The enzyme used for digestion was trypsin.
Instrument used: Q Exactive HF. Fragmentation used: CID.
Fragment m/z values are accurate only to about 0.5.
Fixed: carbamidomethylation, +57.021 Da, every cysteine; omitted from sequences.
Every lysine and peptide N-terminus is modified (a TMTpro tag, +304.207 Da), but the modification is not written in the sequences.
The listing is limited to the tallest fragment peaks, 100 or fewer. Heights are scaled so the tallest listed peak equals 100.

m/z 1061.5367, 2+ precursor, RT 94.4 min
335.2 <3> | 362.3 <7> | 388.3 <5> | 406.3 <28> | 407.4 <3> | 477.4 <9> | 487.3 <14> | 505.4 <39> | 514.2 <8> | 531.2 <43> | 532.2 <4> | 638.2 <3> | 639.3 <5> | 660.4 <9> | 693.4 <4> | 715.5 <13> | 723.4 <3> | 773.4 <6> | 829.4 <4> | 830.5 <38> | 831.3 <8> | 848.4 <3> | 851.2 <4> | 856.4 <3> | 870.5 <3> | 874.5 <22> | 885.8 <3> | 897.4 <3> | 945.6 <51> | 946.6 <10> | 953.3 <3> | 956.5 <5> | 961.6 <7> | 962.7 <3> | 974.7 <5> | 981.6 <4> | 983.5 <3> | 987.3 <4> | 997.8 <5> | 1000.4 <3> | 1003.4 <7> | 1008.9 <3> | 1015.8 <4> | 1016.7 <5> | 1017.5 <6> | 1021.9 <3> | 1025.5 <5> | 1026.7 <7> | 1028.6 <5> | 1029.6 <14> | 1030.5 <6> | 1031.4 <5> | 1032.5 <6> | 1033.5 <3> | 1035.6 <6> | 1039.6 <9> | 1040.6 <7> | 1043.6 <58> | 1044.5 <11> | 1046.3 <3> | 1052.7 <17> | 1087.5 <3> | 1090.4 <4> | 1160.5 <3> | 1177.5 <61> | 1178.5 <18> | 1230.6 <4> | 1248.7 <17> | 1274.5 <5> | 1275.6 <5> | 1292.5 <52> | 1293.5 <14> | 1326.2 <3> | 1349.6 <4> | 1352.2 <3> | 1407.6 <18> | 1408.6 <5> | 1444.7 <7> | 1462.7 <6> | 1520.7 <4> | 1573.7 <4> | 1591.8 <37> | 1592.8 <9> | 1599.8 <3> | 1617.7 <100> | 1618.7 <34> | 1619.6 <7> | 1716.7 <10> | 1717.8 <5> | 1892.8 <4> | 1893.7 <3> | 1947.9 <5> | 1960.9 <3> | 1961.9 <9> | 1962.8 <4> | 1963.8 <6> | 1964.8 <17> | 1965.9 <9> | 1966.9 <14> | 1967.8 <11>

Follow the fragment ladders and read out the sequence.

Precursor m/z = 1061.5367, charge = 2+, neutral mass = 2121.059 Da.

The y ions, taken from the C-terminus, build up from water plus a proton (19.018):
y2 335.2: +316.2 = a gap that fits C(+57.02) + R (order open)
y4 531.2: +196.0 = a gap that fits P + V (order open)
y5 660.4: +129.2 = E
y6 773.4: +113.0 = L/I
y7 874.5: +101.1 = T
y9 1090.4: +215.9 = a gap that fits D + T, or E + S (order open)
y10 1177.5: +87.1 = S
y11 1292.5: +115.0 = D
y12 1407.6: +115.1 = D
y13 1520.7: +113.1 = L/I
y14 1617.7: +97.0 = P
y15 1716.7: +99.0 = V
From: last y ion; to: whole peptide (MH+); difference: 405.4 = T with the terminal +304.21

The b ions, taken from the N-terminus, build up from a proton (1.007):
b1 406.3: +405.3 = T with the terminal +304.21
b2 505.4: +99.1 = V
b4 715.5: +210.1 = a gap that fits L/I + P (order open)
b5 830.5: +115.0 = D
b6 945.6: +115.1 = D
b7 1032.5: +86.9 = S
b9 1248.7: +216.2 = a gap that fits D + T, or E + S (order open)
b10 1349.6: +100.9 = T
b11 1462.7: +113.1 = L/I
b12 1591.8: +129.1 = E
b? 1947.9: +356.1 = a gap (residues unknown)
From the last b ion to the whole peptide (MH+, less water): 156.2 = R

Joining the ladders at b 1947.9 and y 335.2: 160.0 = C(+57.02)

These singly charged ions give only part of the sequence: TVPLDDS[gap 216.2]TLE[gap 196.0]CR. Any L could be I.

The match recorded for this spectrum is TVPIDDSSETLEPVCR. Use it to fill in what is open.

216.2 Da is SE, whose residues add up to 216.075.
196.0 Da is PV, whose residues add up to 196.121.
Whole peptide: calculated 2121.058 Da, measured 2121.059.

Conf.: very high
Interpreted peaks: 335.2 [y2], 406.3 [b1], 407.4 [b1 M+1], 477.4 [a2], 487.3 [b2-H2O], 505.4 [b2], 514.2 [y4-NH3], 531.2 [y4], 532.2 [y4 M+1], 660.4 [y5], 715.5 [b4], 773.4 [y6], 830.5 [b5], 856.4 [y7-H2O], 874.5 [y7], 945.6 [b6], 946.6 [b6 M+1], 1032.5 [b7], 1033.5 [b7 M+1], 1052.7 [prec-H2O++], 1090.4 [y9], 1160.5 [y10-NH3], 1177.5 [y10], 1178.5 [y10 M+1], 1230.6 [b9-H2O], 1248.7 [b9], 1274.5 [y11-H2O], 1275.6 [y11-NH3], 1292.5 [y11], 1293.5 [y11 M+1], 1349.6 [b10], 1407.6 [y12], 1408.6 [y12 M+1], 1444.7 [b11-H2O], 1462.7 [b11], 1520.7 [y13], 1591.8 [b12], 1592.8 [b12 M+1], 1599.8 [y14-H2O], 1617.7 [y14], 1618.7 [y14 M+1], 1716.7 [y15], 1717.8 [y15 M+1], 1947.9 [b15]